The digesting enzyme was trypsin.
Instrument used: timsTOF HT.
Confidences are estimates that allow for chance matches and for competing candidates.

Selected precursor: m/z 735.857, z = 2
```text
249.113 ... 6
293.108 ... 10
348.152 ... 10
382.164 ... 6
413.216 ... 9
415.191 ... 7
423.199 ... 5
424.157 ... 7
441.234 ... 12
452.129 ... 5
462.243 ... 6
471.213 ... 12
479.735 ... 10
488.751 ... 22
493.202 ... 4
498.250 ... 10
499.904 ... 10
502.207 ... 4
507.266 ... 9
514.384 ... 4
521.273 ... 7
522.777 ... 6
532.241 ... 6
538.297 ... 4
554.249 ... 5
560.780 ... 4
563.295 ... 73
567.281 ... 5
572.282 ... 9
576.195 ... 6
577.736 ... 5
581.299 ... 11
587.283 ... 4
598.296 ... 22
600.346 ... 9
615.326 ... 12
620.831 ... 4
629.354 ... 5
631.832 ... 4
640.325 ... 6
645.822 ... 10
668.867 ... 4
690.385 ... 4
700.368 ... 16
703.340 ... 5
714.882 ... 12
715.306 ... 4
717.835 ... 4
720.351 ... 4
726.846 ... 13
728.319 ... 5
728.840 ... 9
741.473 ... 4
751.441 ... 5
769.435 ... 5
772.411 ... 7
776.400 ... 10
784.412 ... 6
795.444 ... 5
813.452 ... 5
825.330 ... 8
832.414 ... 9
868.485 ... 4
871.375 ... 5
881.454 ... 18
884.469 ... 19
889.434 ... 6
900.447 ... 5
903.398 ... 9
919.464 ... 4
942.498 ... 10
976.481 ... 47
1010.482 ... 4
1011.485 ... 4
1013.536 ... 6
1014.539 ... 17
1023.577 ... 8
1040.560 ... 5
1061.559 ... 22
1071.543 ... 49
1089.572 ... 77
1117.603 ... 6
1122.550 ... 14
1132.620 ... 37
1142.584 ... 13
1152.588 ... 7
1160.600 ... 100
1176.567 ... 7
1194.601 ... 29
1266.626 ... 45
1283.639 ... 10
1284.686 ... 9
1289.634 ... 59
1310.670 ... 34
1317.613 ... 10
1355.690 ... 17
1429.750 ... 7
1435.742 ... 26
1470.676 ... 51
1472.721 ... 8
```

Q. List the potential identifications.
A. {"FEALKEGGGSLAEY": 0.99}

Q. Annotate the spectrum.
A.
1160.600  b12
1089.572  b11
1289.634  b13
1071.543  b11-H2O
976.481  b10
1194.601  y12
1061.559  a11
700.368  b6-H2O
1142.584  b12-H2O
726.846  precursor-H2O++
348.152  b3
479.735  b10-H2O++
293.108  y2-H2O
572.282  b12-NH3++
832.414  b8
1176.567  y12-H2O
382.164  y3
889.434  b9
1011.485  y10 iso1
1010.482  y10

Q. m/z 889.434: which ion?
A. m/z 889.434 is due to b9, that is, the first 9 residues (FEALKEGGG), charge 1+.

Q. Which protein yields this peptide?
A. Apolipoprotein A-I (APOA1, P18648), residues 201 to 214; number of other genes with the same peptide: 2.